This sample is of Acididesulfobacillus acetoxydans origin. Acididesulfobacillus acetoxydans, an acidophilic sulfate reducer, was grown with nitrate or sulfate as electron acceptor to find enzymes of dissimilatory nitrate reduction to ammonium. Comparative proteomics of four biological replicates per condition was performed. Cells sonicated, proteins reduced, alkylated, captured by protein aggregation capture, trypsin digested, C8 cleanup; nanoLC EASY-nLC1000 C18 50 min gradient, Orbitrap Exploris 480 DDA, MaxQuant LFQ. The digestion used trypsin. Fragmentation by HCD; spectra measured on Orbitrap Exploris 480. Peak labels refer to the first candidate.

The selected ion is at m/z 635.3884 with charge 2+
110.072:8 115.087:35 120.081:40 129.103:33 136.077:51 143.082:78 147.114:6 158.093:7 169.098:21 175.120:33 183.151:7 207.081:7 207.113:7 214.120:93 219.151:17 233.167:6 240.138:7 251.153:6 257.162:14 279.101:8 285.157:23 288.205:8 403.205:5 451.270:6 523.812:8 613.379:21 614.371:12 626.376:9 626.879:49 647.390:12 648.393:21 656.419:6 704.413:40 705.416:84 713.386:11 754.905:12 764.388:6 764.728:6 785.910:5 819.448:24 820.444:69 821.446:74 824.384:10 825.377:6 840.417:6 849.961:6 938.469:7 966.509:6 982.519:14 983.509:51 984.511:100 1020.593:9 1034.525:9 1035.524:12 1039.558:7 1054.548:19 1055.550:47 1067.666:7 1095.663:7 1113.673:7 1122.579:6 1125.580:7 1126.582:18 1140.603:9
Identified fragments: y1-NH3 158.093 | y1 175.120 | y2 288.205 | b6 614.371 | p-H2O++ 626.376 | p-NH3++ 626.879 | y6 656.419 | a11 1067.666 | b11 1095.663 | y11 1113.673
Possible identities:
1) RGSVLTPLGTLR, probability 0.90
Modifications: none; Formula: C55H100N18O16; Calculated mass: 1268.7565 Da; Matched intensity: 11%; Cleavages seen: 4 of 11; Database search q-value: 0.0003; Protein's organism: Acididesulfobacillus acetoxydans; Observed mass: 1268.762 Da; Residues the ladder does not order: G2-T6, P7-T10